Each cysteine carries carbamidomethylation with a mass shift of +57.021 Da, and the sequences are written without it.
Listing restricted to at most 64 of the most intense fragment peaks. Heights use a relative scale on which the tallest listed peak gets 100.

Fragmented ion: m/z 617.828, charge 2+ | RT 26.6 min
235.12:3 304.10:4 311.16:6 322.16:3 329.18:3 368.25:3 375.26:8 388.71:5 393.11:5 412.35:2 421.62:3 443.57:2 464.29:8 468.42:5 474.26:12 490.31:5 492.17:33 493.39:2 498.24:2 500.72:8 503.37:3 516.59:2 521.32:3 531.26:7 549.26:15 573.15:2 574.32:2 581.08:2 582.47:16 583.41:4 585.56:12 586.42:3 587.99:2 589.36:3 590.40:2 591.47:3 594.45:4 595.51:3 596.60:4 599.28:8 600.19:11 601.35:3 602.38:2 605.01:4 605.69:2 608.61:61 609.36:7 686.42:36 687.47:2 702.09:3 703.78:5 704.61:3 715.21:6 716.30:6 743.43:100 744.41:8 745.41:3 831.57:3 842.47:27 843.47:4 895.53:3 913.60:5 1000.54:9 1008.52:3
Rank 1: AYSAVGPVDVTR - secure, 99%
Modified residues: none; Molecular formula: C54H87N15O18; Share of listed intensity explained: 71%; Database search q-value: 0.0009; Specificity: one end was not made by the enzyme; Order taken from the database: D9-R12
Matched peaks: 743.43 [y7] | 608.61 [precursor-H2O²⁺] | 686.42 [y6] | 492.17 [b5] | 842.47 [y8] | 582.47 [y11²⁺] | 549.26 [b6] | 474.26 [b5-H2O] | 1000.54 [y10] | 464.29 [a5] | 500.72 [y10²⁺] | 744.41 [y7 isotope] | 531.26 [b6-H2O] | 393.11 [b4] | 913.60 [y9] | 490.31 [y4] | 304.10 [b3-H2O] | 843.47 [y8 isotope] | 745.41 [b8] | 589.36 [y5] | 322.16 [b3] | 895.53 [y9-H2O] | 235.12 [b2] | 687.47 [y6 isotope]

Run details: The sample was sourced from Mycobacterium tuberculosis variant bovis BCG. Sample details: strain: BCG; material: membrane vesicles; extract: SDS-PAGE in-gel tryptic digest. Proteolysis: trypsin. Acquisition was done on LTQ Orbitrap Velos Pro. Fragment m/z values are accurate only to about 0.5.